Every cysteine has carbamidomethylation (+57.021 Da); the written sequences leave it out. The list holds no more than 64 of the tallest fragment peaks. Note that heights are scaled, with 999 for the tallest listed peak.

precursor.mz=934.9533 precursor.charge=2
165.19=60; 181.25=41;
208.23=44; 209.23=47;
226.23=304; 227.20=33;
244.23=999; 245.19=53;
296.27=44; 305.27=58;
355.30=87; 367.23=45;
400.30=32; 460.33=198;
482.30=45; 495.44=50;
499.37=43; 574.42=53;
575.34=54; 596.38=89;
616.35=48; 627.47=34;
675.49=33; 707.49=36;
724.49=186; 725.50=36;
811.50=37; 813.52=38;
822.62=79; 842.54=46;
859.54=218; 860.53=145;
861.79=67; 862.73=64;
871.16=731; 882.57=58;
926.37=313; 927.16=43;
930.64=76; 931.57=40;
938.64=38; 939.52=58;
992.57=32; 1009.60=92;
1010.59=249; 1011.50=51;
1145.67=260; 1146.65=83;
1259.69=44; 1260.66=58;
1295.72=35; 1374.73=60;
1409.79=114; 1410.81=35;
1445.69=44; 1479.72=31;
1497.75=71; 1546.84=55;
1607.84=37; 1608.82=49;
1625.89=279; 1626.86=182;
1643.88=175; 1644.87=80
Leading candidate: KPPTANN(deam)SQAPSTNSEPK
Probability: 90%
Not ruled out: KPPTAN(deam)NSQAPSTNSEPK [10%]
Modifications: deamidation on N7 | Chemical formula: C77H125N23O31 | Share of listed intensity explained: 81% | Protein: Serine/threonine-protein kinase tousled-like 1 (TLK1, Q9UKI8) | Position in protein: 350-367 | Order taken from the database: P11-S12, S15-E16, P17-K18
Peak identities under the best match:
244.23: y_2
460.33: y_4
574.42: y_5
675.49: y_6
859.54: y_8
930.64: y_9
1145.67: y_11
1260.66: y_12
1374.73: y_13
1445.69: y_14
1546.84: y_15
1643.88: y_16
822.62: y_16²⁺
871.16: y_17²⁺
226.23: b_2
495.44: b_5
724.49: b_7
811.50: b_8
939.52: b_9
1010.59: b_10
1295.72: b_13
1409.79: b_14
1625.89: b_16
355.30: y_3-H2O
842.54: y_8-NH3
208.23: b_2-H2O
209.23: b_2-NH3
305.27: b_3-H2O
707.49: b_7-NH3
992.57: b_10-H2O
1479.72: b_15-NH3
1607.84: b_16-H2O
1608.82: b_16-NH3
926.37: p-H2O²⁺
725.50: b_7 M+1
860.53: y_8 M+1
931.57: y_9 M+1
1011.50: b_10 M+1
1146.65: y_11 M+1
1410.81: b_14 M+1
1644.87: y_16 M+1

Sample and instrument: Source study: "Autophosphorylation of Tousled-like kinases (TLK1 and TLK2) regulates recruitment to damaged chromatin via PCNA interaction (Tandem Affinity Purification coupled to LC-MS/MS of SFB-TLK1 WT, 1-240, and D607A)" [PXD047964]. Species: Homo sapiens. Sample conditions: strain: HEK293T; material: cells; treatment: tandem affinity purification with SFB-TLK1 bait; extract: streptavidin and S-protein affinity purified complexes. Digest: trypsin. Instrument | Orbitrap Fusion Lumos. Fragment m/z values are accurate only to about 0.5.